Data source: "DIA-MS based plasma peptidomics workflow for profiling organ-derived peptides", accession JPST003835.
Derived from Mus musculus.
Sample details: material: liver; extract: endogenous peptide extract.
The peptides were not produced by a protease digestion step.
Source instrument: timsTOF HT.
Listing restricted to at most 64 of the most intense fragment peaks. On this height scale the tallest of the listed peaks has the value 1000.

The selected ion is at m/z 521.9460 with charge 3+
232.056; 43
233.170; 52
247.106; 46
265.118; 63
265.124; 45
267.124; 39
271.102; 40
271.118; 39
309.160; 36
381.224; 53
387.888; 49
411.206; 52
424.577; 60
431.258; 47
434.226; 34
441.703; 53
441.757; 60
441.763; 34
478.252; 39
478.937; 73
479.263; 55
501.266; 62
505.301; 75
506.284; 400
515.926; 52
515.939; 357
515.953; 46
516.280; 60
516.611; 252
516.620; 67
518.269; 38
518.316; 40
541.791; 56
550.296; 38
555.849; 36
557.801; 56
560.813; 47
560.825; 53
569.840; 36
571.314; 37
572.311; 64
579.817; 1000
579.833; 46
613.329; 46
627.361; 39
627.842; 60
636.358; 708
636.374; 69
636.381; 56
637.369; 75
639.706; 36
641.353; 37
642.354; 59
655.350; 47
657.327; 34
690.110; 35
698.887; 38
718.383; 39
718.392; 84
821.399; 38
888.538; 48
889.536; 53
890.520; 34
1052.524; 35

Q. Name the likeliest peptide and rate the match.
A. EYLFERLTLKHD (prob. 0.99)

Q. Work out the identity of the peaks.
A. y2 = 271.102, y5 = 613.329, y7²⁺ = 441.763, y8²⁺ = 506.284, y9²⁺ = 579.817, y10²⁺ = 636.358, y10³⁺ = 424.577, b8 = 1052.524, y9-NH3²⁺ = 571.314, y10-H2O²⁺ = 627.361, y10-NH3²⁺ = 627.842, b6-NH3 = 821.399, b8-NH3²⁺ = 518.269, a2 = 265.118, precursor-H2O³⁺ = 515.939